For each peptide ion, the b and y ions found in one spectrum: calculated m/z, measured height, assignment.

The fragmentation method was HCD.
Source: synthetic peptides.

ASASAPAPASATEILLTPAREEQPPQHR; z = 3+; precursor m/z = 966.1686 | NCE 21
1255.161 / 999 y(23)^2+; 388.183 / 252 b(5); 1171.117 / 196 y(21)^2+; 317.146 / 50 b(4); 556.273 / 48 b(7); 1290.680 / 39 y(24)^2+; 1206.635 / 34 y(22)^2+; 230.114 / 22 b(3)
1334.196 / 22 y(25)^2+; 1087.072 / 17 y(19)^2+; 485.235 / 13 b(6); 159.076 / 12 b(2); 723.366 / 11 y(12)^2+; 1008.037 / 11 y(17)^2+; 1043.556 / 9 y(18)^2+; 672.842 / 8 y(11)^2+
724.362 / 8 b(9); 779.908 / 7 y(13)^2+; 836.450 / 6 y(14)^2+; 175.119 / 5 y(1); 1122.590 / 5 y(20)^2+; 892.992 / 5 y(15)^2+; 1247.624 / 4 y(10); 762.401 / 4 y(6)
1369.715 / 3 y(26)^2+; 634.342 / 3 y(5); 1068.053 / 2 b(22)^2+; 1361.693 / 2 b(27)^2+; 1225.606 / 2 b(14); 653.325 / 2 b(8); 1132.082 / 2 b(23)^2+; 811.394 / 2 b(10)

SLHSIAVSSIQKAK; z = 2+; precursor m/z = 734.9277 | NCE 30
634.870 / 999 y(12)^2+; 931.557 / 837 y(9); 338.182 / 772 b(3); 1131.673 / 710 y(11); 425.214 / 454 b(4); 1044.641 / 406 y(10); 761.452 / 352 y(7); 860.520 / 325 y(8)
626.356 / 322 b(12)^2+; 609.336 / 274 b(6); 708.404 / 250 b(7); 538.298 / 165 b(5); 147.113 / 163 y(1); 346.245 / 151 y(3); 218.150 / 144 y(2); 474.303 / 142 y(4)
661.875 / 126 b(13)^2+; 674.420 / 96 y(6); 795.436 / 78 b(8); 1123.611 / 73 b(11); 691.412 / 54 y(13)^2+; 201.123 / 51 b(2); 1268.732 / 50 y(12); 562.309 / 39 b(11)^2+
566.340 / 34 y(11)^2+; 882.468 / 33 b(9); 1322.743 / 31 b(13)

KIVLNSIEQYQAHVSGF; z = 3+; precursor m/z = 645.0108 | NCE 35
166.086 / 999 y(1); 655.414 / 901 b(6); 223.108 / 533 y(2); 546.267 / 503 y(5); 617.304 / 479 y(6); 908.426 / 388 y(8); 768.498 / 377 b(7); 341.255 / 311 b(3)
745.363 / 309 y(7); 454.339 / 302 b(4); 897.540 / 224 b(8); 568.382 / 196 b(5); 1025.599 / 161 b(9); 1165.527 / 141 y(10); 328.211 / 135 b(6)^2+; 310.140 / 116 y(3)
1036.485 / 108 y(9); 583.267 / 102 y(10)^2+; 242.186 / 100 b(2); 762.912 / 97 b(13)^2+; 409.208 / 67 y(4); 454.717 / 62 y(8)^2+; 1387.758 / 38 b(12); 384.753 / 35 b(7)^2+
855.962 / 32 b(15)^2+; 1188.662 / 30 b(10); 884.473 / 28 b(16)^2+; 449.274 / 23 b(8)^2+; 812.446 / 22 b(14)^2+; 373.185 / 22 y(7)^2+; 284.694 / 17 b(5)^2+